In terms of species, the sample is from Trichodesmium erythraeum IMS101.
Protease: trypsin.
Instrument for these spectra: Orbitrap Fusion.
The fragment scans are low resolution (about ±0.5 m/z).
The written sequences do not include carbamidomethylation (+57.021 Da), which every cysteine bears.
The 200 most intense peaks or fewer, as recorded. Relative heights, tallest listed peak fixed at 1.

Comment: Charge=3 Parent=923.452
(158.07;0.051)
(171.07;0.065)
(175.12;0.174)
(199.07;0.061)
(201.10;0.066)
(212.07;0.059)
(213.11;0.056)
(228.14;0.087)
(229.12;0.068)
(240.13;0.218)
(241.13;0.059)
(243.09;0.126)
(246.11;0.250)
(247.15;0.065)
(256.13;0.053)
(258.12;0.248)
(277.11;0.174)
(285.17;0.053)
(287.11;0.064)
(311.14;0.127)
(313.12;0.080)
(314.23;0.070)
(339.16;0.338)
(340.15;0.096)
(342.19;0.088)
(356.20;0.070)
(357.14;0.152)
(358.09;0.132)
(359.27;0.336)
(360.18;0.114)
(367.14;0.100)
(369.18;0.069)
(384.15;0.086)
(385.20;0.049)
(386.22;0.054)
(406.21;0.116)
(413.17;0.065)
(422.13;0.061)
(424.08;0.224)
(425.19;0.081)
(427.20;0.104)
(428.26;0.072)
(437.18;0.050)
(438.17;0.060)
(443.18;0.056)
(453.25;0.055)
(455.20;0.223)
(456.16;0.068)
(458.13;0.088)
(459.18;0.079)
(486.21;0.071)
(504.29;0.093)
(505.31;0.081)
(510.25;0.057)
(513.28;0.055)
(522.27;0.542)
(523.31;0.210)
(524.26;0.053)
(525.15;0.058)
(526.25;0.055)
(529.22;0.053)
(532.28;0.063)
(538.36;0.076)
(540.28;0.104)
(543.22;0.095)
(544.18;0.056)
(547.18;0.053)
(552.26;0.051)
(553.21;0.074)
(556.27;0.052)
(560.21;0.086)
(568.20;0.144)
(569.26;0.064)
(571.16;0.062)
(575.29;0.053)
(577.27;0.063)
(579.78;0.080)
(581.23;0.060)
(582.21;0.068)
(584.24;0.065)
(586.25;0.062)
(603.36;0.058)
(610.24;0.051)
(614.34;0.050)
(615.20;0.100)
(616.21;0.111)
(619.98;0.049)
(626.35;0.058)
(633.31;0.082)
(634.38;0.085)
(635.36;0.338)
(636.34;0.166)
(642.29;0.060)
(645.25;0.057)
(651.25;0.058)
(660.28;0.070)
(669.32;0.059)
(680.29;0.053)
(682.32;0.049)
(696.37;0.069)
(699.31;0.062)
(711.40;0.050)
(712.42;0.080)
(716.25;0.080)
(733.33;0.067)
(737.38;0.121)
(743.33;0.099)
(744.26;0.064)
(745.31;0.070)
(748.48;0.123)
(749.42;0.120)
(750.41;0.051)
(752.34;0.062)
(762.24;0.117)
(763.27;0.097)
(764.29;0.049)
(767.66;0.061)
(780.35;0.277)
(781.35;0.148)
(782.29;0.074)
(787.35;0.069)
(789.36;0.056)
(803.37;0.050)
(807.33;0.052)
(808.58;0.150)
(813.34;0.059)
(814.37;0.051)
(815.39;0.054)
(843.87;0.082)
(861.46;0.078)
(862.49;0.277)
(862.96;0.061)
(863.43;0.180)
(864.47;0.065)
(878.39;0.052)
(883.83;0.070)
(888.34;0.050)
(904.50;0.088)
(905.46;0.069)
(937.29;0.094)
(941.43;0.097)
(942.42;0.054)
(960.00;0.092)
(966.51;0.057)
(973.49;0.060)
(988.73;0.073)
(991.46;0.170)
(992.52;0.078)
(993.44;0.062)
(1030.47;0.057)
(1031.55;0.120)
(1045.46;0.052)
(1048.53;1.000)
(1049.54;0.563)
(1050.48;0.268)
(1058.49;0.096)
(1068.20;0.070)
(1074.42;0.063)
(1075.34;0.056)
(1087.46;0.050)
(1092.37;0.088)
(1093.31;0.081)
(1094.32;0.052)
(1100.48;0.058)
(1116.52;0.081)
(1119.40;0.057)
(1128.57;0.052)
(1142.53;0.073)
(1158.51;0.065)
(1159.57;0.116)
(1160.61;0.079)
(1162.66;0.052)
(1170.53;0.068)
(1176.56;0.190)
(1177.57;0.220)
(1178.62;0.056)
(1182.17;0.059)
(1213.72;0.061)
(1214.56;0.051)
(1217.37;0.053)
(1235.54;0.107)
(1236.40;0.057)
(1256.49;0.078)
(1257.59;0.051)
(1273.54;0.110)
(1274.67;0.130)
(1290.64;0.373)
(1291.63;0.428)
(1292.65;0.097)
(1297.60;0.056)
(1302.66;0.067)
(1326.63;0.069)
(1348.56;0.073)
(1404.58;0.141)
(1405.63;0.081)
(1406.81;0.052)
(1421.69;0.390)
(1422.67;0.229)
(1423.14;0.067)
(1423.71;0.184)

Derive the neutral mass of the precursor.
2767.334 Da. Working: subtract the proton mass 1.00728 from the m/z, then multiply by 3.

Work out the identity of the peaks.
1048.53 -> y9 | 1049.54 -> y9 iso1 | 522.27 -> y4 | 1421.69 -> y12 | 1290.64 -> y11 | 635.36 -> y5 | 339.16 -> b3-H2O | 359.27 -> y3 | 862.49 -> y7 | 780.35 -> b6 | 246.11 -> y2 | 258.12 -> b2 | 1422.67 -> y12 iso1 | 523.31 -> y4 iso1 | 1176.56 -> y10 | 175.12 -> y1 | 991.46 -> y8 | 636.34 -> y5 iso1 | 357.14 -> b3 | 781.35 -> b6 iso1 | 748.48 -> y6 | 1031.55 -> y9-NH3 | 762.24 -> b6-H2O | 1159.57 -> y10-NH3 | 360.18 -> y3 iso1 | 616.21 -> b5-NH3 | 1058.49 -> b20-H2O²⁺ | 504.29 -> b4 or y4-H2O | 342.19 -> y3-NH3 | 1092.37 -> b10 | 228.14 -> y2-H2O | 633.31 -> b5 | 1160.61 -> y10-NH3 iso1 | 992.52 -> y8 iso1 | 486.21 -> b4-H2O | 1074.42 -> b10-H2O | 973.49 -> y8-H2O

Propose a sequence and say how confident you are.
EQVFEM(+15.99)PTGGAAIMNQGENLLYLAR - almost certain